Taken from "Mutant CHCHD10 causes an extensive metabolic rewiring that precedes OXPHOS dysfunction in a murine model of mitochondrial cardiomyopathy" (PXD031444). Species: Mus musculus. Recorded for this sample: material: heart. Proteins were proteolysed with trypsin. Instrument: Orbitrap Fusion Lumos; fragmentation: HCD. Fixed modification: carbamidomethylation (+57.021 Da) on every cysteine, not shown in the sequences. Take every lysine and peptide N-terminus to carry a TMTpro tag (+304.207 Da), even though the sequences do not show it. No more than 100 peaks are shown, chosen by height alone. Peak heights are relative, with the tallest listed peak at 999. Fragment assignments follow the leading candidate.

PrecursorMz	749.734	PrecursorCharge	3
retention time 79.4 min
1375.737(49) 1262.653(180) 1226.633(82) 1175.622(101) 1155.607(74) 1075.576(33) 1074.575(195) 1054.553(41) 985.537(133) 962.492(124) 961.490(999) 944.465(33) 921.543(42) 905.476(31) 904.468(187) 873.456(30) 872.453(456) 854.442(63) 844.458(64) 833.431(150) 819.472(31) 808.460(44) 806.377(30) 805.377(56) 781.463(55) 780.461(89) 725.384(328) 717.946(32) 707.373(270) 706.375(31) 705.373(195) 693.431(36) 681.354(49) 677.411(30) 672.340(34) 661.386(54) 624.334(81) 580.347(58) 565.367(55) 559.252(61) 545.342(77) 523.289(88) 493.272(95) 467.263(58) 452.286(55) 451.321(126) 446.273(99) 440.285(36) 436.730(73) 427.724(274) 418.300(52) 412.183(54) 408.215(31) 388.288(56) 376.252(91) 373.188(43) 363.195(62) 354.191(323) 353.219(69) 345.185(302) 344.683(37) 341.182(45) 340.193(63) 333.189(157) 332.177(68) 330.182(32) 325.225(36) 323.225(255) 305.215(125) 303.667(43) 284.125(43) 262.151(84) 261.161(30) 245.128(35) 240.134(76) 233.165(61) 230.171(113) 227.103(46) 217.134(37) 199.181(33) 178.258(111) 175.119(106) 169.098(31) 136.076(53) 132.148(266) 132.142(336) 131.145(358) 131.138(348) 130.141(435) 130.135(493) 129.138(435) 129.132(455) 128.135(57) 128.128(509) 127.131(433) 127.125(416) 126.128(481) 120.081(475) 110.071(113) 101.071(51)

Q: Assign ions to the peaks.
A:
immonium Q: 101.071
immonium F: 120.081
tag reporter: 126.128
tag reporter: 127.125
tag reporter: 127.131
tag reporter: 128.128
tag reporter: 128.135
tag reporter: 129.132
tag reporter: 129.138
tag reporter: 130.135
tag reporter: 130.141
tag reporter: 131.138
tag reporter: 131.145
tag reporter: 132.142
tag reporter: 132.148
y1: 175.119
int. FL-CO: 233.165
y2-NH3: 245.128
int. FL: 261.161
y2: 262.151
cleaved tag: 305.215
y3: 333.189
int. CVI: 373.188
b1: 376.252
y7-H2O 2+: 408.215
y4: 446.273
b2: 523.289
y5: 545.342
b3: 624.334
b4-CH4SO: 661.386
y6: 705.373
y6 iso1: 706.375
b4-H2O: 707.373
b4: 725.384
y7: 833.431
a5: 844.458
b5-H2O: 854.442
b5: 872.453
b5 iso1: 873.456
y8: 904.468
y8 iso1: 905.476
b6-CH4SO: 921.543
y9-NH3: 944.465
y9: 961.490
y9 iso1: 962.492
b6: 985.537
b7-H2O: 1054.553
y10: 1074.575
y10 iso1: 1075.576
b8-H2O: 1155.607
y11: 1175.622
y12: 1262.653
y13: 1375.737

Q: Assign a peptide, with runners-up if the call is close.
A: AM[Oxidation]TTFLSTLGAQCVIASR
Estimated confidence: 0.99
Not ruled out: none in contention

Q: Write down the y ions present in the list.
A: y1, y2, y3, y4, y5, y6, y7, y8, y9, y10, y11, y12 and y13.

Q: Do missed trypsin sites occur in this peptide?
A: Count: 0.

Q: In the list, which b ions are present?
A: b1, b2, b3, b4, b5 and b6.

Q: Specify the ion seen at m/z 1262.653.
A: The identity of the m/z 1262.653 peak is y12: the last 12 residues (STLGAQCVIASR), charge 1+.